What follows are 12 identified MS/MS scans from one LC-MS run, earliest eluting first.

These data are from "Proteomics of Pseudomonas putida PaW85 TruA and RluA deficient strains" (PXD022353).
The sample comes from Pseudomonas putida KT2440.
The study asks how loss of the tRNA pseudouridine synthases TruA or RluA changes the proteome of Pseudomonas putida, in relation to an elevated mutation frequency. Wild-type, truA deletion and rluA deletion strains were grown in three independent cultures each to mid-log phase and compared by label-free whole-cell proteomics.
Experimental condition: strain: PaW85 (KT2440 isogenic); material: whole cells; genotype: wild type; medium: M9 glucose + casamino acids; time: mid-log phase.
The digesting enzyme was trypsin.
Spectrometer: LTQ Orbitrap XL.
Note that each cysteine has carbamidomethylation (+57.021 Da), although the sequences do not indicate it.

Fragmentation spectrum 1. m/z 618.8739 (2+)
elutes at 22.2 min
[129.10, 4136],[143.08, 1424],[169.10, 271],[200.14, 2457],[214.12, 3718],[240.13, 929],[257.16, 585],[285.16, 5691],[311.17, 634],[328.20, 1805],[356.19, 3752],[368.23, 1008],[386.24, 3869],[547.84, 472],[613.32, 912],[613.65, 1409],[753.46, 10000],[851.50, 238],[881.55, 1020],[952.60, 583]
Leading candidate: AAAAAKPAAKPAAK
Reliability: 0.90
Modifications: none | Explained intensity: 93% | Neutral mass: 1235.733 Da
Peak annotations: y1-H2O = 129.10, b2 = 143.08, PA internal = 169.10, y2-H2O = 200.14, b3 = 214.12, PAA internal = 240.13, a4 = 257.16, b4 = 285.16, a5 = 328.20, b5 = 356.19, y4-H2O = 368.23, y4 = 386.24, y12²⁺ = 547.84, y8 = 753.46, b10 = 851.50, y9 = 881.55, y10 = 952.60

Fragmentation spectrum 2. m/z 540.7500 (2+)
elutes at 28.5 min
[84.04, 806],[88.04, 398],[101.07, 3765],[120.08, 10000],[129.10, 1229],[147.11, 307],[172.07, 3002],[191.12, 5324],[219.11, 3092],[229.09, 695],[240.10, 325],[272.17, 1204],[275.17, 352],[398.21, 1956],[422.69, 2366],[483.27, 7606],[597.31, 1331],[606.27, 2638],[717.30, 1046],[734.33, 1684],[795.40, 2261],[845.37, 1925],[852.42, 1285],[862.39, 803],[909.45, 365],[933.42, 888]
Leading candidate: FAQQSDEQK
Reliability: 0.99
Modifications: none | Explained intensity: 65% | Neutral mass: 1079.485 Da
Peak annotations: immonium E-H2O = 84.04, immonium D = 88.04, immonium Q = 101.07, immonium F = 120.08, y1-H2O = 129.10, y1 = 147.11, a2 = 191.12, b2 = 219.11, y2 = 275.17, y7-H2O²⁺ = 422.69, y5 = 606.27, y6-NH3 = 717.30, y6 = 734.33, y7-NH3 = 845.37, y7 = 862.39, y8 = 933.42

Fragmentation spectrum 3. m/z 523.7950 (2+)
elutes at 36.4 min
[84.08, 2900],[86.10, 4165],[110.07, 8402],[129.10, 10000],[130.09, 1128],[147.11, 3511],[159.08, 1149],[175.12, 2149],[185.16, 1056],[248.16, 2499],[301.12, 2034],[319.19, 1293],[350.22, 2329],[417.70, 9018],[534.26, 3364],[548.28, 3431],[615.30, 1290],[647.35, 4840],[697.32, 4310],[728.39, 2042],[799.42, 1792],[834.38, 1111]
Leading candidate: REETVIATK
Reliability: 0.99
Modifications: none | Explained intensity: 41% | Neutral mass: 1045.575 Da
Peak annotations: immonium K-NH3 = 84.08, immonium L/I = 86.10, y1-H2O = 129.10, y1-NH3 = 130.09, y1 = 147.11, y2 = 248.16, y3 = 319.19, b5 = 615.30, b6 = 728.39, b7 = 799.42

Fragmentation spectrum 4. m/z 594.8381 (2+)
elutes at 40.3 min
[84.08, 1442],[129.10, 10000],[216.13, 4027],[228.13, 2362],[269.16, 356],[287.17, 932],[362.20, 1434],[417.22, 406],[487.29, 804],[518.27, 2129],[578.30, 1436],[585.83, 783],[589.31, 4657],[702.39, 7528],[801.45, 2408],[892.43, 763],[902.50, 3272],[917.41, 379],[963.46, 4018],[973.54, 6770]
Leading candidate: SKATVLATGGAGR
Reliability: 0.99
Modifications: none | Explained intensity: 64% | Neutral mass: 1187.662 Da
Peak annotations: immonium K-NH3 = 84.08, b2 = 216.13, b3-H2O = 269.16, b3 = 287.17, y5 = 417.22, b5 = 487.29, y6 = 518.27, p-H2O²⁺ = 585.83, y7 = 589.31, y8 = 702.39, y9 = 801.45, y10 = 902.50, y11 = 973.54

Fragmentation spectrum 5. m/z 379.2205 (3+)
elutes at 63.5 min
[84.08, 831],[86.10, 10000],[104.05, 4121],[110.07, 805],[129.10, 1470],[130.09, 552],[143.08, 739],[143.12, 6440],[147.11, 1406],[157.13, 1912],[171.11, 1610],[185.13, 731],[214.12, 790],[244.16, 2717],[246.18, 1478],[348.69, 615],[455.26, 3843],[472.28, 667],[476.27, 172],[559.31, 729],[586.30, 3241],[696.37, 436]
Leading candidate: LAAALHSPEVK
Reliability: 0.99
Modifications: none | Explained intensity: 52% | Neutral mass: 1134.640 Da
Peak annotations: immonium K-NH3 = 84.08, immonium L/I = 86.10, immonium H = 110.07, y1-H2O = 129.10, y1-NH3 = 130.09, AA internal = 143.08, y1 = 147.11, a2 = 157.13, b2 = 185.13, AAA internal = 214.12, y2 = 246.18, y6²⁺ = 348.69, y4 = 472.28, y9²⁺ = 476.27, y5 = 559.31, y6 = 696.37

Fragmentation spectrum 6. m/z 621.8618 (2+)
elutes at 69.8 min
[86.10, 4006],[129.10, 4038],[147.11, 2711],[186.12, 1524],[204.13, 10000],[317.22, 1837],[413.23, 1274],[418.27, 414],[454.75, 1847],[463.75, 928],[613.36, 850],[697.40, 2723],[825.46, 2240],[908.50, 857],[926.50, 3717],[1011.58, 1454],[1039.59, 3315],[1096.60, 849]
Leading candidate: AGRAELVQTIGK
Reliability: 0.90
Modifications: none | Explained intensity: 95% | Neutral mass: 1241.709 Da
Peak annotations: immonium L/I = 86.10, y1-H2O = 129.10, y1 = 147.11, y2-H2O = 186.12, y2 = 204.13, y3 = 317.22, b8²⁺ = 413.23, y4 = 418.27, b9-H2O²⁺ = 454.75, b9²⁺ = 463.75, b7 = 697.40, b8 = 825.46, b9-H2O = 908.50, b9 = 926.50, b10 = 1039.59, b11 = 1096.60

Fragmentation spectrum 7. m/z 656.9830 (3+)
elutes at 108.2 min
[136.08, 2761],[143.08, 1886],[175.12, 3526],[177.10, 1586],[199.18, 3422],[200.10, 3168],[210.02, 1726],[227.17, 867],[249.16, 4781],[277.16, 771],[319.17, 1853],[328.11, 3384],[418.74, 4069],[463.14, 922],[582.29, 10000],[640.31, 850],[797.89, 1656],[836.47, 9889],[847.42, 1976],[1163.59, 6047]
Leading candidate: AAGFTTAADPDDPSQVIHR
Reliability: 0.90
Modifications: none | Explained intensity: 64% | Neutral mass: 1967.927 Da
Peak annotations: b2 = 143.08, y1 = 175.12, b3 = 200.10, DPD internal = 328.11, y7²⁺ = 418.74, y10²⁺ = 582.29, y7 = 836.47, y10 = 1163.59

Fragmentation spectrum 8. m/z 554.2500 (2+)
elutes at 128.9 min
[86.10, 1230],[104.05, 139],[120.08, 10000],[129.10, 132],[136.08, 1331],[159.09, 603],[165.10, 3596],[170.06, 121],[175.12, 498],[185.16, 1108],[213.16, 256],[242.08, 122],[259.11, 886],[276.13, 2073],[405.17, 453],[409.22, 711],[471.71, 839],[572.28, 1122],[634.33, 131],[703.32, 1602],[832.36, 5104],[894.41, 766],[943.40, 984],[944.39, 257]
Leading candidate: FQEMYSFR
Reliability: 0.99
Modifications: none | Explained intensity: 76% | Neutral mass: 1106.485 Da
Peak annotations: immonium M = 104.05, immonium F = 120.08, immonium Y = 136.08, y1 = 175.12, b2-NH3 = 259.11, b2 = 276.13, b3 = 405.17, y3 = 409.22, y7-H2O²⁺ = 471.71, y4 = 572.28, y5 = 703.32, y6 = 832.36, y7-NH3 = 943.40

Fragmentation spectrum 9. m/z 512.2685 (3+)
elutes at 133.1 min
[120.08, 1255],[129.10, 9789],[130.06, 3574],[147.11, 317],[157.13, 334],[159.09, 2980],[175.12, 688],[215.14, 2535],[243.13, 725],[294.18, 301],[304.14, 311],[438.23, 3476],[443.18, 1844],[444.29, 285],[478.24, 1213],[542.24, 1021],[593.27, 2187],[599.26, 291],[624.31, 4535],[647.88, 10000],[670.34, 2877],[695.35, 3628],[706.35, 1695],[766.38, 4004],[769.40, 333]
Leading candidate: VKPSEEVAAWGSFK
Reliability: 0.99
Modifications: none | Explained intensity: 61% | Neutral mass: 1533.784 Da
Peak annotations: immonium F = 120.08, y1-H2O = 129.10, y1 = 147.11, immonium W = 159.09, y2 = 294.18, y5-NH3²⁺ = 304.14, y4 = 438.23, PSEE internal = 443.18, PSEEV internal = 542.24, y5 = 624.31, b6 = 670.34, y6 = 695.35, y7 = 766.38, b7 = 769.40

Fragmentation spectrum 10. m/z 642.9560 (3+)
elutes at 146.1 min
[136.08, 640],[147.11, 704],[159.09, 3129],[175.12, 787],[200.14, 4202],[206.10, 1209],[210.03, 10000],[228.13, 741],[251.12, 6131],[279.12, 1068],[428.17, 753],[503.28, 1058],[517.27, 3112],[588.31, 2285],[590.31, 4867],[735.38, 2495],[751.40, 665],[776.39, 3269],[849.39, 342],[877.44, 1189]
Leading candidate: MFPSNETDQTWSGDLAK
Reliability: 0.90
Modifications: none | Explained intensity: 54% | Neutral mass: 1925.846 Da
Peak annotations: y1 = 147.11, immonium W = 159.09, y2-H2O = 200.14, a2 = 251.12, b2 = 279.12, PSNE internal = 428.17, y5 = 503.28, y6 = 590.31, y7 = 776.39, y8 = 877.44

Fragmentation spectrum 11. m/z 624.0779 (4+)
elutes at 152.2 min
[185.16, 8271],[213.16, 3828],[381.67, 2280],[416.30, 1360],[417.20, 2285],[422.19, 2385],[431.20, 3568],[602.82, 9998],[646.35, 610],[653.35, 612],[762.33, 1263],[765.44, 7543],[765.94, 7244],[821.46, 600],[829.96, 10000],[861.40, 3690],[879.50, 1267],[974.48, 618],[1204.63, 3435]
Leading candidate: FHHPENVLITTPANYVEDLRK
Reliability: 0.90
Modifications: none | Explained intensity: 58% | Neutral mass: 2492.282 Da
Peak annotations: VL-CO internal = 185.16, VL internal = 213.16, b6²⁺ = 381.67, y3 = 416.30, b3 = 422.19, b7²⁺ = 431.20, y10²⁺ = 602.82, y11²⁺ = 653.35, b6 = 762.33, b7 = 861.40, b8 = 974.48, y10 = 1204.63

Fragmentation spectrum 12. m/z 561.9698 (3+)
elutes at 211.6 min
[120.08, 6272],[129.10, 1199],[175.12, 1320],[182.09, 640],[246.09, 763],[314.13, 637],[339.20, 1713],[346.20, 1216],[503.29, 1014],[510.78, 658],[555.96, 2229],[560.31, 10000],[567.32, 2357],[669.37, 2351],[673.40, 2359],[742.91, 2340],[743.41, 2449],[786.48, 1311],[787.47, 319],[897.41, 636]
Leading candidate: QAFGFLTLDRFVGGR
Reliability: 0.90
Modifications: none | Explained intensity: 52% | Neutral mass: 1682.888 Da
Peak annotations: immonium F = 120.08, y1 = 175.12, b2-H2O = 182.09, y6²⁺ = 346.20, y9²⁺ = 510.78, p-H2O³⁺ = 555.96, y10²⁺ = 567.32, y12²⁺ = 669.37, y13²⁺ = 742.91, y13²⁺ M+1 = 743.41